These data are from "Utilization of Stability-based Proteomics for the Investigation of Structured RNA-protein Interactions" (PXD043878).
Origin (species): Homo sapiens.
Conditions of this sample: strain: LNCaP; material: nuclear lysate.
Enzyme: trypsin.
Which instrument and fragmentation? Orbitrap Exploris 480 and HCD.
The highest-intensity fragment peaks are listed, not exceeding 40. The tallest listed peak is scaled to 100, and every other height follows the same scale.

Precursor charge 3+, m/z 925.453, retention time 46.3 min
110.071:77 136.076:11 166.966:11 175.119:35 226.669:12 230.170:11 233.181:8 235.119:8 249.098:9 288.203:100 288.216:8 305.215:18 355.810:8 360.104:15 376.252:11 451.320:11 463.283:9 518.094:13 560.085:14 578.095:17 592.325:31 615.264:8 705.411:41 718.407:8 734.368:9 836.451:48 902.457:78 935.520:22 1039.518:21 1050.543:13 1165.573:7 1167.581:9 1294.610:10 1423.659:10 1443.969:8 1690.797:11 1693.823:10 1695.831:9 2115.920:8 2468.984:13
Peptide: [TMTpro]-ASEIMVDDEELAQHPATTEDIR - 0.99
Mods: a TMTpro tag on the N-terminus
Formula: C110[13C]7H189N29[15N]2O44S
Explained intensity: 74%
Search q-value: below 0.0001
Protein match: pre-rRNA 2'-O-ribose RNA methyltransferase FTSJ3 (FTSJ3, Q8IY81)
Order taken from the database: L11-A12, P15-A16, T17-D20
Assignments: y2 288.203, y8 902.457, imm. H 110.071, b5 836.451, b4 705.411, y1 175.119, b3 592.325, b6 935.520, y9 1039.518, cleaved tag 305.215, DDE internal 360.104, b7 1050.543, b1 376.252, b10 1423.659, b9 1294.610, y6 734.368, b2 463.283, y10 1167.581, PATTED internal 615.264, HP internal 235.119, b8 1165.573